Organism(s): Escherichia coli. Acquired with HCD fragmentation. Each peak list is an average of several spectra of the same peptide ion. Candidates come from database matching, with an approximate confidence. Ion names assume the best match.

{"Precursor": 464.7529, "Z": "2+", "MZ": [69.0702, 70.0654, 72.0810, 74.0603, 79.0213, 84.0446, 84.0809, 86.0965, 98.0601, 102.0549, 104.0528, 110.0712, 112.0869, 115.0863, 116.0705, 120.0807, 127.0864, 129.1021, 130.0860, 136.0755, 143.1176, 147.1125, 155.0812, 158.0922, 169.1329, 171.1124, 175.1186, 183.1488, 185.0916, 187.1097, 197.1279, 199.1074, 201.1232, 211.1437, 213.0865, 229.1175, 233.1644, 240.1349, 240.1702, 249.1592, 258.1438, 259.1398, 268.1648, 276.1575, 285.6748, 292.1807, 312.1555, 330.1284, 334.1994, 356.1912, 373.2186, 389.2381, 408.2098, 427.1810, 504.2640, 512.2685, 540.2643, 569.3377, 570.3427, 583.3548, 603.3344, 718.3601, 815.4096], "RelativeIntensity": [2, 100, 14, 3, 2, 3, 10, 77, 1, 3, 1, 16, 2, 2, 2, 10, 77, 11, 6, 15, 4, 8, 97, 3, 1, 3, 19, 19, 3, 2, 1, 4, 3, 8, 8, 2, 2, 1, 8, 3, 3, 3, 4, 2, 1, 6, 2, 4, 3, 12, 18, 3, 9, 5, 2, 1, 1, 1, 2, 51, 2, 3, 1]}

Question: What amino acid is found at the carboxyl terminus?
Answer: Lysine, i.e. K.

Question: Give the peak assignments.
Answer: 70.0654 = immonium P | 72.0810 = immonium V | 84.0446 = immonium E-H2O | 84.0809 = immonium K-NH3 | 86.0965 = immonium L/I | 102.0549 = immonium E | 129.1021 = y(1)-H2O+ | 130.0860 = y(1)-NH3+ | 147.1125 = y(1)+ | 183.1488 = a(2)+ | 211.1437 = b(2)+ | 258.1438 = y(2)-H2O+ | 276.1575 = y(2)+ | 312.1555 = int. PDV | 330.1284 = int. DVD | 389.2381 = y(3)+ | 408.2098 = y(7)++ | 427.1810 = int. PDVD | 504.2640 = y(4)+ | 512.2685 = a(5)+ | 540.2643 = b(5)+ | 603.3344 = y(5)+ | 718.3601 = y(6)+ | 815.4096 = y(7)+

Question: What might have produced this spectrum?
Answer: LPDVDLEK, probability 99%

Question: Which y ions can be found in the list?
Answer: y1, y2, y3, y4, y5, y6 and y7.

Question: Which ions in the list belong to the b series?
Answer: b2 and b5.

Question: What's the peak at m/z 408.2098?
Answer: The ion at m/z 408.2098 is y(7)++, corresponding to the last 7 residues (PDVDLEK), charge 2+.